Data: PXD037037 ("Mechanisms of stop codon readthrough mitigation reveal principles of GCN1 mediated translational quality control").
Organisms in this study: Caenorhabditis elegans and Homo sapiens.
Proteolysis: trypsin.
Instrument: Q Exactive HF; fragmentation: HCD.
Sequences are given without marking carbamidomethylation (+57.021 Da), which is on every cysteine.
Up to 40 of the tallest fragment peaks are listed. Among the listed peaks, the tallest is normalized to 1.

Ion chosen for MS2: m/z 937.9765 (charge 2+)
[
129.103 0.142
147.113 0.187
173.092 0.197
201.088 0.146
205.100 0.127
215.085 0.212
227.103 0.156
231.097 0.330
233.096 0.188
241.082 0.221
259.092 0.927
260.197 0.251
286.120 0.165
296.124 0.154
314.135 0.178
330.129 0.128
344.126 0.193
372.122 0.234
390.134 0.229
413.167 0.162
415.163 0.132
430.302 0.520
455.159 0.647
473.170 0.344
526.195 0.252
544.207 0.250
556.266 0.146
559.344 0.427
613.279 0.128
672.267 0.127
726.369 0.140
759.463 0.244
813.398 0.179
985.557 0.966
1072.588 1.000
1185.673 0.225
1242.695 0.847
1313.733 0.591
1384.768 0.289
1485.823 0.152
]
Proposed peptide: EEMTAAGLSPESIEGILK
ID confidence: 99%
Elemental formula: C80H135N19O30S
Monoisotopic mass: 1873.9343 Da
Matched intensity: 82%
Explained peaks: 1072.588 (y10); 985.557 (y9); 259.092 (b2); 1242.695 (y12); 1313.733 (y13); 430.302 (y4); 559.344 (y5); 473.170 (b4-18); 231.097 (a2); 1384.768 (y14); 260.197 (y2); 544.207 (b5-18); 759.463 (y7); 372.122 (b3-18); 390.134 (b3); 1185.673 (y11); 241.082 (b2-18); 215.085 (MT-18 internal); 173.092 (TA internal); 233.096 (MT internal); 147.113 (y1); 314.135 (SPE internal); 227.103 (PE internal); 296.124 (SPE-18 internal); 1485.823 (y15); 556.266 (PESIE internal); 129.103 (y1-18); 613.279 (PESIEG internal); 672.267 (b7-18); 205.100 (MT-28 internal)